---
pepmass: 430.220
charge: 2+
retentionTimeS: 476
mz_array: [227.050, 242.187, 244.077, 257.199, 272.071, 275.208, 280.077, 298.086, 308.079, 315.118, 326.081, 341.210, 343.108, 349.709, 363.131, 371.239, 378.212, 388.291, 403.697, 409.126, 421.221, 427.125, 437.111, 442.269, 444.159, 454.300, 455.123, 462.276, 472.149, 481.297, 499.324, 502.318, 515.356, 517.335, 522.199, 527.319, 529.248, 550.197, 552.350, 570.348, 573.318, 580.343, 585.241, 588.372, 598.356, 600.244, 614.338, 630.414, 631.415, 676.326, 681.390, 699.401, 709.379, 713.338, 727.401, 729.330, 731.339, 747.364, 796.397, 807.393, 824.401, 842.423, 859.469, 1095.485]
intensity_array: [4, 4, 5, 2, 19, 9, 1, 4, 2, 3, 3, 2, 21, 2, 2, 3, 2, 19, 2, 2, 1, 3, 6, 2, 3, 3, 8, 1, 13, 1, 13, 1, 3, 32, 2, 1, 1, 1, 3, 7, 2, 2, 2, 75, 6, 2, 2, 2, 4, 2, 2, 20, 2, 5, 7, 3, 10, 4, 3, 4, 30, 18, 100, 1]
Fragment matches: 275.21 y2; 388.29 y3; 517.34 y4; 588.37 y5; 699.40 y6; 272.07 b2; 343.11 b3; 472.15 b4; 585.24 b5; 713.34 b6; 257.20 y2-H2O; 499.32 y4-H2O; 681.39 y6-H2O; 326.08 b3-NH3; 455.12 b4-NH3; 244.08 a2; 315.12 a3; 421.22 parent-H2O++; 242.19 int. LK; 442.27 int. AELK
Possible peptides:
1. C[+57.0215]Q[-17.0265]AELKK - good
PTMs: carbamidomethylation on C1 and ammonia loss on Q2
Elemental formula: C36H62N10O12S
Calculated mass: 858.4269 Da
Bond coverage: 6 of 6
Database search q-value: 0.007
Taxon: Mus musculus
Neutral mass: 858.425 Da
Order not fixed by the main ion series: none

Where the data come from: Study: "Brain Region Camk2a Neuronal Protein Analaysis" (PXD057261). Sample species: Mus musculus. Brain tissue sonicated in urea/SDS lysis buffer, lipid and nucleic acid removal, pre-clearing, enrichment of azide-labelled proteins on DBCO agarose beads, digestion, desalting; nanoElute C18 25 cm, 32 min gradient, timsTOF Pro DDA-PASEF. Sample conditions: extract: BONCAT-labelled protein enrichment (DBCO beads). The protease here was trypsin. For these measurements the instrument was timsTOF Pro.